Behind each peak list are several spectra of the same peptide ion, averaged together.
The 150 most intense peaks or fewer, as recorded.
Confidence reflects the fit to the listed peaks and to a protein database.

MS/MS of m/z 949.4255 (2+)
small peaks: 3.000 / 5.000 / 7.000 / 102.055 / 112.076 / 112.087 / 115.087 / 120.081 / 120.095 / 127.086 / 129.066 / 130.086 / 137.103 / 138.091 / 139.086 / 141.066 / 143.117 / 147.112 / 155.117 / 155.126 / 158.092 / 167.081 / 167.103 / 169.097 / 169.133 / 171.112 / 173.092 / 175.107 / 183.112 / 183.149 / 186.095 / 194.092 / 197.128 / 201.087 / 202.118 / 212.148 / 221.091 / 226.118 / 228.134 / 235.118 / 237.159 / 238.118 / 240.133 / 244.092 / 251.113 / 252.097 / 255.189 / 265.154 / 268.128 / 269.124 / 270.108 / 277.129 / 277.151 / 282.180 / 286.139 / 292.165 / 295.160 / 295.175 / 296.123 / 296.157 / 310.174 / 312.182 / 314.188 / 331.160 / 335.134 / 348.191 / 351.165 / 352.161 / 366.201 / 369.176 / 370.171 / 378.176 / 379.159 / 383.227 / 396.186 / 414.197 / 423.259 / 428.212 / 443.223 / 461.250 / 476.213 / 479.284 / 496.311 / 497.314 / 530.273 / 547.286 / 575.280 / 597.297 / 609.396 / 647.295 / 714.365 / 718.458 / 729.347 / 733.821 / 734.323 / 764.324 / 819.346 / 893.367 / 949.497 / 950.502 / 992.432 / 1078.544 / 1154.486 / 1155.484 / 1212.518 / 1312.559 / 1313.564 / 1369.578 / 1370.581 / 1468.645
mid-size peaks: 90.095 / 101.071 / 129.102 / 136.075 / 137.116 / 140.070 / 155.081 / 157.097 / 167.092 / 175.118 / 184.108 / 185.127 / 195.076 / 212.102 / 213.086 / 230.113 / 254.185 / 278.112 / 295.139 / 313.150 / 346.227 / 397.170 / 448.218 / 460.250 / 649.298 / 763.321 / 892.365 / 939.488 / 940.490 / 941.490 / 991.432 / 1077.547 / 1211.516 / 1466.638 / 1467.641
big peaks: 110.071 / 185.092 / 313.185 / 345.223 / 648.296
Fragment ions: 185.127 = y(1) | 313.185 = y(2) | 428.212 = y(3) | 648.296 = y(5) | 763.321 = y(6) | 892.365 = y(7) | 991.432 = y(8) | 1154.486 = y(9) | 1211.516 = y(10) | 1312.559 = y(11) | 1369.578 = y(12) | 1466.638 = y(13) | 733.821 = y(13)++ | 230.113 = b(2) | 331.160 = b(3) | 295.175 = y(2)-H2O | 296.157 = y(2)-NH3 | 212.102 = b(2)-H2O | 213.086 = b(2)-NH3 | 313.150 = b(3)-H2O | 414.197 = b(4)-H2O | 101.071 = a(1) | 202.118 = a(2) | 379.159 = int. GTGY | 476.213 = int. PGTGY | 575.280 = int. PGTGYV | 102.055 = imm(E) | 136.075 = imm(Y) | 314.188 = y(2) iso1 | 649.298 = y(5) iso1 | 734.323 = y(13)++ iso1 | 764.324 = y(6) iso1 | 893.367 = y(7) iso1 | 992.432 = y(8) iso1 | 1155.484 = y(9) iso1 | 1212.518 = y(10) iso1 | 1313.564 = y(11) iso1 | 1370.581 = y(12) iso1 | 1467.641 = y(13) iso1 | 1468.645 = y(13) iso2
What it could be:
1) QTTTPGTGYVEDGYDQR[Label:13C(6)15N(4)] (very strong)
Calculated monoisotopic mass: 1896.8365 Da
Explained intensity: 40%
Taxon: Escherichia coli

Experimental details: This one is from Escherichia coli. For these spectra the fragmentation method was HCD.